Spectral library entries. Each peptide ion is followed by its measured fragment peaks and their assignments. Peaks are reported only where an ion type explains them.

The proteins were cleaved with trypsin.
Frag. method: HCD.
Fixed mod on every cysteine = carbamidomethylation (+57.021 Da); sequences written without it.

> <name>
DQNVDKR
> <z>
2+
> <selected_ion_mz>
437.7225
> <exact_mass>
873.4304
m/z rel_int Ion
175.120 57 y1
226.083 8 b2-H2O
227.067 10 b2-NH3
244.094 31 b2
303.215 100 y2
341.110 8 b3-NH3
358.137 9 b3
418.242 14 y3
517.309 10 y4
614.333 9 y5-NH3
631.353 77 y5
//
Posterior probability: 0.99